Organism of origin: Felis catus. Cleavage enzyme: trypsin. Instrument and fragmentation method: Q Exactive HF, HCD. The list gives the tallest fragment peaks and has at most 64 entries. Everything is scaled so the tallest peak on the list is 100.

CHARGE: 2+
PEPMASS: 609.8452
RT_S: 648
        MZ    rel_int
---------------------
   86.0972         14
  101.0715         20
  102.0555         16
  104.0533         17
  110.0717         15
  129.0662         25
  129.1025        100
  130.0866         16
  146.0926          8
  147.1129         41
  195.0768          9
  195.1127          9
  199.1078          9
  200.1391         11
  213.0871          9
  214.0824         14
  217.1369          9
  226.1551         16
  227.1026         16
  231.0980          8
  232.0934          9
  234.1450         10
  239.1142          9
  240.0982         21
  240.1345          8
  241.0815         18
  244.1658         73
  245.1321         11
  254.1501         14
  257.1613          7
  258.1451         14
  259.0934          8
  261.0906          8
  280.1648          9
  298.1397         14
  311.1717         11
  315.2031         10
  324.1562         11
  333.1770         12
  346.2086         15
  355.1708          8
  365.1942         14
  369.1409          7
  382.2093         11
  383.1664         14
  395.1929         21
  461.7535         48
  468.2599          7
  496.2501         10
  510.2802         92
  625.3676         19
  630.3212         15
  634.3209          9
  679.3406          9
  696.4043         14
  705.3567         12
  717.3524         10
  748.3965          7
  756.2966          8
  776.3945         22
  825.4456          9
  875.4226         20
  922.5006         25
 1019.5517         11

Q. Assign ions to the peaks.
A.
y1 +K	147.1129
y2 +P	244.1658
y3 +A	315.2031
y7	625.3676
y8 +A	696.4043
y9 +E	825.4456
y10 +P	922.5006
y10 2+	461.7535
y11 +P	1019.5517
y11 2+	510.2802
b2 +AK	200.1391
y1-H2O	129.1025
y1-NH3	130.0866
y2-H2O	226.1551
b3-NH3	280.1648
int. APA	240.1345
int. PEA	298.1397
int. APAA	311.1717
int. PPE	324.1562
int. PAAAA	382.2093
int. PPEA	395.1929
Imm-E	102.0555

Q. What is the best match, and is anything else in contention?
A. AKPPEAPAAAAPK
Certainty: 99%

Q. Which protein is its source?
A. Dihydrolipoyllysine-residue succinyltransferase component of 2-oxoglutarate dehydrogenase complex, mitochondrial (DLST, A0ABI8ACZ6), residues 158 to 170.

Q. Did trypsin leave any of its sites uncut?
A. Count: 0.